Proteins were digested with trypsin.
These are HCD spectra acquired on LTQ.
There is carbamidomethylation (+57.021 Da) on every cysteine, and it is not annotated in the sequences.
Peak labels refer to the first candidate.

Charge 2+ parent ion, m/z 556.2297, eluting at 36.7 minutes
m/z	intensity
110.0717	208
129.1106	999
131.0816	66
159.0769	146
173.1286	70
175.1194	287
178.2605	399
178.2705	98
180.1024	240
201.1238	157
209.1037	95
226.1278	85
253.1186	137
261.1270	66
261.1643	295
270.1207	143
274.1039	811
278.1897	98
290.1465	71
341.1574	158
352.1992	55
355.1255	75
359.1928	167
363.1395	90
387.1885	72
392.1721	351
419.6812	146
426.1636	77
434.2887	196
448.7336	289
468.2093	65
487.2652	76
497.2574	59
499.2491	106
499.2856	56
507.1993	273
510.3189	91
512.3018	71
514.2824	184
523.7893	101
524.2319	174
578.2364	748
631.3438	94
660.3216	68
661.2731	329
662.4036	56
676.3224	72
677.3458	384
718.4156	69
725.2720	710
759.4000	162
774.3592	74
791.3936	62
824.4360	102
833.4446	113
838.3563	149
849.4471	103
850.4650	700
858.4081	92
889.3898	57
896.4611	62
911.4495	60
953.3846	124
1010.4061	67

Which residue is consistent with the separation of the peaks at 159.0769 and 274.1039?
A residue mass of 115.0269, that of aspartate (D), matches the observed gap of 115.0270.

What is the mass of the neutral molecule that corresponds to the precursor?
Evaluating 2 × (m/z − 1.00728) gives 1110.445 Da.

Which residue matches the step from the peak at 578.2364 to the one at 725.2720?
A gap of 147.0356 fits methionine (M) with oxidation, residue mass 147.0354.

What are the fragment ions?
131.0816 [a2]; 159.0769 [b2]; 175.1194 [y1]; 274.1039 [b3]; 359.1928 [a4]; 363.1395 [y6^2]; 387.1885 [b4]; 392.1721 [y3]; 419.6812 [y7^2]; 507.1993 [y4]; 524.2319 [precursor-CH4SO^2]; 578.2364 [y5]; 661.2731 [y6-CH4SO]; 725.2720 [y6]; 774.3592 [y7-CH4SO]; 838.3563 [y7]; 889.3898 [y8-CH4SO]; 953.3846 [y8]; 1010.4061 [y9]

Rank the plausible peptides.
1) TGDIM[+15.9949]ADGCR (almost certain)

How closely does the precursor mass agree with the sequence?
Using the theoretical m/z of 556.2290, one obtains an error of +1.3 ppm.

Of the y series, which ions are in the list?
y1, y3, y4, y5, y6, y7, y8 and y9.

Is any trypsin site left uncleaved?
The peptide contains none.

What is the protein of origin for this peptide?
3-isopropylmalate dehydrogenase (leuB, Q2K2V0), residues 341 to 350.